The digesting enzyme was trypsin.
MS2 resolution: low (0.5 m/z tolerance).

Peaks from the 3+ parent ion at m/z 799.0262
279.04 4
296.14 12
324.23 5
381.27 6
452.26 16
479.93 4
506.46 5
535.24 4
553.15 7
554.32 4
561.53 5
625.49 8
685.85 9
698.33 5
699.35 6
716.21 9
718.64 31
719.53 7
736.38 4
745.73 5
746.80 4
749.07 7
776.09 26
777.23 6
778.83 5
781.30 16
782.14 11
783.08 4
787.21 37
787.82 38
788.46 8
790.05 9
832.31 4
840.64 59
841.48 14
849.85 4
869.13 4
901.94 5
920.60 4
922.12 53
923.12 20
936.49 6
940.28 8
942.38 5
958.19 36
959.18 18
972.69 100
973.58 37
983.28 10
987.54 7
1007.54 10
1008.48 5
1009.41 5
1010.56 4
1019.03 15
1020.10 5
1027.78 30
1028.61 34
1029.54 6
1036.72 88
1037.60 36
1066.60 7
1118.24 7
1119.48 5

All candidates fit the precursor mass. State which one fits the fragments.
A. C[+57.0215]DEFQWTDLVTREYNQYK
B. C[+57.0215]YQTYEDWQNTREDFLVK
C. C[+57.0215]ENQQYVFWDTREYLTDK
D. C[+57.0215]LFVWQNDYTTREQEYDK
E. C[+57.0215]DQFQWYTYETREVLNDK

(B)

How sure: 99%
Identified fragments: a2 296.14; b2 324.23; b3 452.26; y4 506.46; b4-H2O 535.24; b4 553.15; y9++ 561.53; y10++ 625.49; b5-H2O 698.33; b5 716.21; y11++ 718.64; y12++ 776.09; y13++ 840.64; y14++ 922.12; b7-H2O 942.38; y15++ 972.69; y8 1007.54; y8 13C 1008.48; b15++ 1019.03; y16++ 1036.72